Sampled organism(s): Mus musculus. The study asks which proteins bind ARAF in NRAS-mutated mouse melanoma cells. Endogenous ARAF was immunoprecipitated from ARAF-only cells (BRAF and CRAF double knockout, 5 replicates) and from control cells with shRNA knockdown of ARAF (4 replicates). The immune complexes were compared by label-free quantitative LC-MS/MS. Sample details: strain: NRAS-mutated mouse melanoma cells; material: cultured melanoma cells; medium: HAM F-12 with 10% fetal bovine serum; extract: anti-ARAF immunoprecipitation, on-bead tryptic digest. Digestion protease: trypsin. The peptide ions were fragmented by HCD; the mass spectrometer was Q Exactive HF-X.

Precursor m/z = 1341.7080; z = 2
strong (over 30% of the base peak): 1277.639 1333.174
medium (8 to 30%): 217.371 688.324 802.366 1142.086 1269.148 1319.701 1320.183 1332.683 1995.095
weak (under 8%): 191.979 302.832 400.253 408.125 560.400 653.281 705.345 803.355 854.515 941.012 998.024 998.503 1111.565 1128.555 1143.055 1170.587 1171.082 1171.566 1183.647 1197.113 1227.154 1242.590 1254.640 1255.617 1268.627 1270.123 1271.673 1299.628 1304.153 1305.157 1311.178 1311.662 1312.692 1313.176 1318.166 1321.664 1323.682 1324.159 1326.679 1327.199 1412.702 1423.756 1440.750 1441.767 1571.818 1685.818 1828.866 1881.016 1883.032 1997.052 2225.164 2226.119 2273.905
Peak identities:
- 400.253: y4
- 854.515: y8
- 1183.647: y11 +SQN
- 1571.818: y15
- 1881.016: y18 +PVI
- 941.012: y18^2+
- 1995.095: y19 +N
- 998.024: y19^2+
- 2225.164: y21 +TE
- 688.324: b6
- 802.366: b7 +N
- 998.503: b9 +PV
- 1111.565: b10 +I
- 1242.590: b11 +M
- 1299.628: b12 +G
- 1412.702: b13 +L
- 1828.866: b17
- 1142.086: b21^2+
- 1170.587: b22^2+ +G
- 1268.627: b24^2+ +PV
- 1423.756: y14-17
- 1332.683: precursor-18^2+
- 1333.174: precursor-17^2+
- 1171.082: b22^2+ M+1
Top hit: (+42.01)-STARTENPVIMGLSSQNGQLRGPVK, 99%
Modified residues: acetylation on the N-terminus
Formula: C112H192N36O38S
Precursor mass error: +3.6 ppm
Intensity explained: 49%
Bonds covered: 13 of 24
Protein match: Probable ATP-dependent RNA helicase DDX6 (Ddx6, P54823)
Location: 2-26
Protein's organism: Mus musculus
Stretches of unproven order: S1-R4, T5-E6, P8-V9, S15-N17, G18-R21, P23-V24